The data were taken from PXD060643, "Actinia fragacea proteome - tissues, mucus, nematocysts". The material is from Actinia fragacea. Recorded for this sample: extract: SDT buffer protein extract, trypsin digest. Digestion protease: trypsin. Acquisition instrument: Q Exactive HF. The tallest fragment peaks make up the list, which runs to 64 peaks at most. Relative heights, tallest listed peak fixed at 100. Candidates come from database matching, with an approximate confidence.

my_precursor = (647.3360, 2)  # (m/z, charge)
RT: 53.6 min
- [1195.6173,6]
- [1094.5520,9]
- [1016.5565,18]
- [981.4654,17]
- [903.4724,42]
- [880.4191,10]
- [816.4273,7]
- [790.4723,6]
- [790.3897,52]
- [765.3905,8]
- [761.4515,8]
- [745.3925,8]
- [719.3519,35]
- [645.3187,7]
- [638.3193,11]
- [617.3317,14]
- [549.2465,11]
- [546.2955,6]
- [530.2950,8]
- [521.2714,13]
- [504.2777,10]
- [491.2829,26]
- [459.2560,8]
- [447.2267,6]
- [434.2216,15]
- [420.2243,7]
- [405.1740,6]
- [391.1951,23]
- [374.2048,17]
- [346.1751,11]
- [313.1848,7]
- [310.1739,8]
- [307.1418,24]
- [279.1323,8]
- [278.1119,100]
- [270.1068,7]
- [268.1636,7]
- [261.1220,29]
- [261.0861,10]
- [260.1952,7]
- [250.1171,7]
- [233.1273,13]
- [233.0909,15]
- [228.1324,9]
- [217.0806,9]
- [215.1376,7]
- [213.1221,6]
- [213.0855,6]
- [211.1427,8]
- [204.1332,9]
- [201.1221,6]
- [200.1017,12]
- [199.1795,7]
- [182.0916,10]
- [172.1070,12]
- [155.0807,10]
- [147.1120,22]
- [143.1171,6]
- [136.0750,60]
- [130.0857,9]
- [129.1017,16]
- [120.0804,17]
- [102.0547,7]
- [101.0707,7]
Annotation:
278.1119 b2+
136.0750 imm(Y)
790.3897 y8+
903.4724 y9+
719.3519 y7+
391.1951 b3+
147.1120 y1+
1016.5565 y10+
129.1017 y1-H2O+
434.2216 y4+
549.2465 y5+
261.0861 b2-NH3+
504.2777 b4+
204.1332 y2+
130.0857 y1-NH3+
228.1324 internal NI
217.0806 internal DT
250.1171 a2+
102.0547 imm(E)
Peptide: YNILAGLDTEGK
Certainty: 0.99
PTMs: none
Monoisotopic mass: 1292.6612 Da
Cleavages seen: 8 of 11
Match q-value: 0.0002
Observed mass: 1292.657 Da
Specificity: one end was not made by the enzyme